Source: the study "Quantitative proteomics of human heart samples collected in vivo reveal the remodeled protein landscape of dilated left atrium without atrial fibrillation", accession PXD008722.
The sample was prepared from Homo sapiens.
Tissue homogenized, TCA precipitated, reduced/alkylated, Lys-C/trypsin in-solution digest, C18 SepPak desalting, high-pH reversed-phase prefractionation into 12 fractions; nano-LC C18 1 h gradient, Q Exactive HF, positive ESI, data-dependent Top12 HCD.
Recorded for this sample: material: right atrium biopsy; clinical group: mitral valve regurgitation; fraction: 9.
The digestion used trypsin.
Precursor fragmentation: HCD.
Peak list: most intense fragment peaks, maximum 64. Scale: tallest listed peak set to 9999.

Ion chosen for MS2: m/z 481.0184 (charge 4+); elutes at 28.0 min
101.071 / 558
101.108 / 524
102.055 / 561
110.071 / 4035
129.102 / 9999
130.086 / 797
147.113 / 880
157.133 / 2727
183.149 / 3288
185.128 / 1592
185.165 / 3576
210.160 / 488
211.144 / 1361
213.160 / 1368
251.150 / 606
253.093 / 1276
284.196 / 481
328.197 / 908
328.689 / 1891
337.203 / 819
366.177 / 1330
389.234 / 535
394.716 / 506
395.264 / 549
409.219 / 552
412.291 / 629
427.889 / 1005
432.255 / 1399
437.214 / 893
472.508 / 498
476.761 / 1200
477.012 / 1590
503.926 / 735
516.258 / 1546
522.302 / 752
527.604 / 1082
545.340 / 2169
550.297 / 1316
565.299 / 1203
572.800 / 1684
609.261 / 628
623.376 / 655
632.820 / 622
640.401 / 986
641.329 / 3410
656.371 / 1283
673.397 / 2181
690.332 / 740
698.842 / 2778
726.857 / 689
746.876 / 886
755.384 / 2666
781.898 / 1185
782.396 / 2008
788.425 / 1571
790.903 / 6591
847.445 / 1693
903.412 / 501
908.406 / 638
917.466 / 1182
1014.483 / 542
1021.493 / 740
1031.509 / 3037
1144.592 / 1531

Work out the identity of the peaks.
ion	m/z
y1	147.113
y3	432.255
y4	545.340
y5	673.397
y5 2+	337.203
y6	788.425
y6 2+	394.716
y7	917.466
y8	1031.509
y8 2+	516.258
y9	1144.592
y9 2+	572.800
y10 2+	641.329
y10 3+	427.889
y11 2+	698.842
y12 2+	755.384
y12 3+	503.926
y13 2+	790.903
y13 3+	527.604
y14 2+	847.445
y14 3+	565.299
b4	412.291
b6	640.401
b7 2+	389.234
y1-H2O	129.102
y1-NH3	130.086
y5-NH3	656.371
y5-H2O 2+	328.197
y5-NH3 2+	328.689
y8-NH3	1014.483
y10-NH3 2+	632.820
y11-NH3 2+	690.332
y12-NH3 2+	746.876
y13-H2O 2+	781.898
y13-NH3 2+	782.396
b2-H2O	210.160
b2-NH3	211.144
b4-NH3	395.264
b6-NH3	623.376
a1	101.108
precursor-NH3 4+	476.761
internal LA-CO	157.133
internal LA	185.128
internal VL-CO	185.165
internal VL	213.160
internal HL	251.150
internal DH	253.093
internal VLA	284.196
internal IDH	366.177
internal AIDH	437.214
imm. Q	101.071
imm. E	102.055
imm. H	110.071
precursor-NH3 4+ 13C	477.012

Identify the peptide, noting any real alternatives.
KVLAIDHLNEDQLREK
Conf.: 99%

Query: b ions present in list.
b4, b6 and b7.

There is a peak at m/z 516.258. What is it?
You are looking at y8 2+ at m/z 516.258, which corresponds to the last 8 residues (NEDQLREK), charge 2+.